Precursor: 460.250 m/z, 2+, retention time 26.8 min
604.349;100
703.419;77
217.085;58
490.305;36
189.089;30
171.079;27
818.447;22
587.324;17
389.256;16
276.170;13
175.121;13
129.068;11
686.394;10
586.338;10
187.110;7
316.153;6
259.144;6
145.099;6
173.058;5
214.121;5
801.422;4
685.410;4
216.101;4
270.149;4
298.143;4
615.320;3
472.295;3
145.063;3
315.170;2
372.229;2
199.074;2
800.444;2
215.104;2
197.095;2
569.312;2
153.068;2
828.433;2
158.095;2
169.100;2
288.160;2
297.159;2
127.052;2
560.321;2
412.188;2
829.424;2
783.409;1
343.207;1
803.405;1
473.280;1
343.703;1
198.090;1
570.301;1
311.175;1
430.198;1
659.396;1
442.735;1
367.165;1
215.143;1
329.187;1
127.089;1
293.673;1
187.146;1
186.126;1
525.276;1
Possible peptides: {"TDVNTLTR": "99%"}
Formula: C37H66N12O15
Monoisotopic mass: 918.4771 Da
Intensity explained: 85%
Bonds covered: 7 of 7
Protein match: Fructose-1,6-bisphosphatase 1 (FBP1, P09467)
Position in protein: 9-16
Precursor neutral mass: 918.485 Da
Fragment assignments: y5 604.349; y6 703.419; b2 217.085; y4 490.305; a2 189.089; y7 818.447; y5-NH3 587.324; y3 389.256; y2 276.170; y1 175.121; y6-NH3 686.394; y5-H2O 586.338; internal-DV-CO 187.110; b3 316.153; y2-NH3 259.144; internal-VN 214.121; y7-NH3 801.422; y6-H2O 685.410; internal-NT 216.101; b3-H2O 298.143; y4-H2O 472.295; internal-VNT 315.170; y3-NH3 372.229; b2-H2O 199.074; y7-H2O 800.444; internal-DV 215.104; y1-NH3 158.095; a3 288.160; internal-VNT-H2O 297.159; b4-H2O 412.188; y6-H2O^2 343.207; y4-NH3 473.280; y6-NH3^2 343.703; internal-NT-H2O 198.090; internal-NTL-H2O 311.175; b4 430.198; internal-TL 215.143; internal-NTL 329.187; y5-H2O^2 293.673; internal-TL-CO 187.146; internal-VN-CO 186.126

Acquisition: The specimen is from Homo sapiens. Which fragmentation method? HCD.